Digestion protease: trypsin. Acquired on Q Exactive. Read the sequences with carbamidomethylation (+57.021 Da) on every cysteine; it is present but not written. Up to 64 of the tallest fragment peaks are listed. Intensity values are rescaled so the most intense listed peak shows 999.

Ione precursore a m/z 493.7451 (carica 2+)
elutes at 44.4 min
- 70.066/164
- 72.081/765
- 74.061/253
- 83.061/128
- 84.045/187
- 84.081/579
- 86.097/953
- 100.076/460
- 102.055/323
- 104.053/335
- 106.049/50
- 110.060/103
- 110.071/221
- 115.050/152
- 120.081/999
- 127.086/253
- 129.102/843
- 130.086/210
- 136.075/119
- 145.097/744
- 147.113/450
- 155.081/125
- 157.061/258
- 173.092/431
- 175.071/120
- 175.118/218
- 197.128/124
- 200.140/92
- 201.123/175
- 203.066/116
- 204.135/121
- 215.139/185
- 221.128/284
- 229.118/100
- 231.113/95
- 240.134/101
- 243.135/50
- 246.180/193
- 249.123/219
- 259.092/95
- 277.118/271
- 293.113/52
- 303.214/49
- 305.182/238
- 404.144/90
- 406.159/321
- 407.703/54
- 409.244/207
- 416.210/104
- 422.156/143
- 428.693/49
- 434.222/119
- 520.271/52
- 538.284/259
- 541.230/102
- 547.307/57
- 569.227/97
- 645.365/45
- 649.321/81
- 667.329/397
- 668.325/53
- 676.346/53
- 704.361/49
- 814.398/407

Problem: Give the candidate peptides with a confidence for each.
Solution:
1. ATFEEYVK: firm, 99%

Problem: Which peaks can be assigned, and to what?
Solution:
m/z 72.081: immonium V
m/z 74.061: immonium T
m/z 84.045: immonium E-H2O
m/z 84.081: immonium K-NH3
m/z 102.055: immonium E
m/z 120.081: immonium F
m/z 129.102: y1-H2O
m/z 130.086: y1-NH3
m/z 136.075: immonium Y
m/z 145.097: a2
m/z 147.113: y1
m/z 155.081: b2-H2O
m/z 173.092: b2
m/z 246.180: y2
m/z 404.144: int EEY-H2O
m/z 406.159: int FEE
m/z 407.703: y6^2+
m/z 409.244: y3
m/z 422.156: int EEY
m/z 520.271: y4-H2O
m/z 538.284: y4
m/z 569.227: int FEEY
m/z 649.321: y5-H2O
m/z 667.329: y5
m/z 814.398: y6

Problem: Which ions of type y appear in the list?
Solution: y1, y2, y3, y4, y5 and y6.

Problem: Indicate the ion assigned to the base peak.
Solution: At m/z 120.081 the ion is immonium F, which denotes the immonium ion of phenylalanine.